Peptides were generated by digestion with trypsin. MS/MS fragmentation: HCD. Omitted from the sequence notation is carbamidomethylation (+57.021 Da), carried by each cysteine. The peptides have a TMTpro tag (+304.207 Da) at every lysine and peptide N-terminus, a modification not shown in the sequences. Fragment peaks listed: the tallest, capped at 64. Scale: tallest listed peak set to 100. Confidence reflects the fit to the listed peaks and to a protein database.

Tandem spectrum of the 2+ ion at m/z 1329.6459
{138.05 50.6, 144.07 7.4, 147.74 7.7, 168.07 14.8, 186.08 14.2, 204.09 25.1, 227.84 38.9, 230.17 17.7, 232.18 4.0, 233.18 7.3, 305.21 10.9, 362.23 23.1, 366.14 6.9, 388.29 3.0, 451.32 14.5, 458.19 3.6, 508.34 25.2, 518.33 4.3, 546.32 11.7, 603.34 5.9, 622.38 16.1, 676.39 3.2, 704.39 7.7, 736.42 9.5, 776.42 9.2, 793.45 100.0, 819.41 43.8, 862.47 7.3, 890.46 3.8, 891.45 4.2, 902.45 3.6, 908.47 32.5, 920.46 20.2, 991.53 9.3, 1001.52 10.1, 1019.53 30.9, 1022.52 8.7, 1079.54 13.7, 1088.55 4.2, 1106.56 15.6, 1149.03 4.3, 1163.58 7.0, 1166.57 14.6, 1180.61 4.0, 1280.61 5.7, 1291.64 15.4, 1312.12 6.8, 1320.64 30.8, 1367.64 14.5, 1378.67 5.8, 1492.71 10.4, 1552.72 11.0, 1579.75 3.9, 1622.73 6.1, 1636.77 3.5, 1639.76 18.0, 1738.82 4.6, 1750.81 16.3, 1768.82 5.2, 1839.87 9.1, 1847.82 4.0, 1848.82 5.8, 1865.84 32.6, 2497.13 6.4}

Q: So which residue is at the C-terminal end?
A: K, lysine.

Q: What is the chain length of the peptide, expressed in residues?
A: It contains 22 residues.

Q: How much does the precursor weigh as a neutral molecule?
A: It comes to 2657.277 Da, via (m/z − 1.00728) × 2.

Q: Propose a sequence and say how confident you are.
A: GPSGTDTVSGQSNSGNN[+0.9840]GNNGK
Estimated probability: 99%
Alternative assignments: -

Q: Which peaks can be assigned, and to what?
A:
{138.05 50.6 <?>, 144.07 7.4 <?>, 147.74 7.7 <?>, 168.07 14.8 <?>, 186.08 14.2 <?>, 204.09 25.1 <?>, 227.84 38.9 <?>, 230.17 17.7 <?>, 232.18 4.0 <?>, 233.18 7.3 <?>, 305.21 10.9 <whole tag>, 362.23 23.1 <b1>, 366.14 6.9 <?>, 388.29 3.0 <?>, 451.32 14.5 <y1>, 458.19 3.6 <int PSGTD>, 508.34 25.2 <y2>, 518.33 4.3 <a3>, 546.32 11.7 <b3>, 603.34 5.9 <b4>, 622.38 16.1 <y3>, 676.39 3.2 <a5>, 704.39 7.7 <b5>, 736.42 9.5 <y4>, 776.42 9.2 <y5-NH3>, 793.45 100.0 <y5>, 819.41 43.8 <b6>, 862.47 7.3 <?>, 890.46 3.8 <?>, 891.45 4.2 <y6-NH3>, 902.45 3.6 <b7-H2O>, 908.47 32.5 <y6>, 920.46 20.2 <b7>, 991.53 9.3 <a8>, 1001.52 10.1 <b8-H2O>, 1019.53 30.9 <b8>, 1022.52 8.7 <y7>, 1079.54 13.7 <y8>, 1088.55 4.2 <b9-H2O>, 1106.56 15.6 <b9>, 1149.03 4.3 <y21++>, 1163.58 7.0 <b10>, 1166.57 14.6 <y9>, 1180.61 4.0 <?>, 1280.61 5.7 <y10>, 1291.64 15.4 <b11>, 1312.12 6.8 <?>, 1320.64 30.8 <precursor-H2O++>, 1367.64 14.5 <y11>, 1378.67 5.8 <b12>, 1492.71 10.4 <b13>, 1552.72 11.0 <y13>, 1579.75 3.9 <b14>, 1622.73 6.1 <y14-NH3>, 1636.77 3.5 <b15>, 1639.76 18.0 <y14>, 1738.82 4.6 <y15>, 1750.81 16.3 <b16>, 1768.82 5.2 <?>, 1839.87 9.1 <y16>, 1847.82 4.0 <b17-H2O>, 1848.82 5.8 <b17-NH3>, 1865.84 32.6 <b17>, 2497.13 6.4 <?>}

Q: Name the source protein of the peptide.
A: Trinucleotide repeat-containing gene 6B protein (TNRC6B, Q9UPQ9), residues 430 to 451.

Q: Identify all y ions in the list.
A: y1, y2, y3, y4, y5, y6, y7, y8, y9, y10, y11, y13, y14, y15, y16 and y21.

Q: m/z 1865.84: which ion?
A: m/z 1865.84 is assigned as b17, that is, the first 17 residues (GPSGTDTVSGQSNSGNN), charge 1+.